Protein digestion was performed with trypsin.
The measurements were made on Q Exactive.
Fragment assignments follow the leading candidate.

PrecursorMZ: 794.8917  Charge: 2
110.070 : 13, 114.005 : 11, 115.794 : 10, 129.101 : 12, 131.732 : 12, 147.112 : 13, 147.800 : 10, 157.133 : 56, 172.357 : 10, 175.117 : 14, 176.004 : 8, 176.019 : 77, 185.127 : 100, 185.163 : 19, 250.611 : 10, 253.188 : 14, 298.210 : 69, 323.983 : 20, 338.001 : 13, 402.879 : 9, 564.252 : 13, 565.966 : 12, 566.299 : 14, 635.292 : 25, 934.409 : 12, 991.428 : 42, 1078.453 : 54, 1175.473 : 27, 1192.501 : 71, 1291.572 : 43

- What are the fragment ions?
  175.117 [y1 +R], 564.252 [y5], 635.292 [y6 +A], 934.409 [y9 +NAN], 991.428 [y10 +G], 1078.453 [y11 +S], 1192.501 [y12 +N], 1291.572 [y13 +V], 185.127 [b2 +AI], 298.210 [b3 +I], 1175.473 [y12-NH3], 157.133 [a2]

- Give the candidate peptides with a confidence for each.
  AIIVNSGNANAC(cam)TGAR - 0.99

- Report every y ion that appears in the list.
  y1, y5, y6, y9, y10, y11, y12 and y13.